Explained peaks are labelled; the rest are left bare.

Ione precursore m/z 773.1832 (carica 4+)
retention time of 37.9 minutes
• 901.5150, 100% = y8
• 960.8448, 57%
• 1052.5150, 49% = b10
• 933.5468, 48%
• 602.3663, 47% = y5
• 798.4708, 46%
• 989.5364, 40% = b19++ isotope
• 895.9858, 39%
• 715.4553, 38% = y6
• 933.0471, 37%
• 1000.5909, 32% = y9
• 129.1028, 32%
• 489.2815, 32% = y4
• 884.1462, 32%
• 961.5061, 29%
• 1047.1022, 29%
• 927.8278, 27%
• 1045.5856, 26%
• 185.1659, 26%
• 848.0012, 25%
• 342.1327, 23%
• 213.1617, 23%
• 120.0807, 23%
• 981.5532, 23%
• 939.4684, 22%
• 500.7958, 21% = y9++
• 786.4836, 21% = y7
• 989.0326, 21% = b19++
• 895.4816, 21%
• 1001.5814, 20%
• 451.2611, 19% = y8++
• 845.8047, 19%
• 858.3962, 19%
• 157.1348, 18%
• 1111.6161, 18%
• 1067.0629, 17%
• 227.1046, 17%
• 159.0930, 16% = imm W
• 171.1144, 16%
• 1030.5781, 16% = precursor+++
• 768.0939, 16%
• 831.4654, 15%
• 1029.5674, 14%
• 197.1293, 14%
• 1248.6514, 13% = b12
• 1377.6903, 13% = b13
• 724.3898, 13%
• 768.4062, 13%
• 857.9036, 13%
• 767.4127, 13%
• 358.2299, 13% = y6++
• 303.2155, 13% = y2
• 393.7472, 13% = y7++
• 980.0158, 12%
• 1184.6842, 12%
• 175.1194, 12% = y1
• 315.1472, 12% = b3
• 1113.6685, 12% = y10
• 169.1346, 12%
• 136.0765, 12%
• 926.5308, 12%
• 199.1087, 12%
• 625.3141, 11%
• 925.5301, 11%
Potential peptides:
  GAWLSTHGELPVEKTLTGVLVN[Deamidated]AIIGEKR: probable, 90%
Molecular formula: C139H229N37O42
Calculated mass: 3088.6921 Da
Matched intensity: 37%
Backbone bonds with an ion: 13 of 28
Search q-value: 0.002
From protein: sulfate adenylyltransferase (SAMN02745219_03055, A0A1M6L4S9)
Protein positions: 208-236
Precursor neutral mass: 3088.704 Da
Order not shown by the fragments: G1-W3, L4-L10, P11-V12, K14-V19, G26-E27

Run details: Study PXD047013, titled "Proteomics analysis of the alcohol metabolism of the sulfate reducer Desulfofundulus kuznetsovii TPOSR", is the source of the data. The sample originates from Desulfofundulus sp. TPOSR. Experimental condition: strain: TPOSR (DSM 110707); genome: GCF_011393055.1; material: cells; treatment: lactate (20 mM) as electron donor; time: mid-exponential phase. The enzyme used for digestion was trypsin. Spectra were acquired by HCD fragmentation; the instrument was Orbitrap Exploris 480.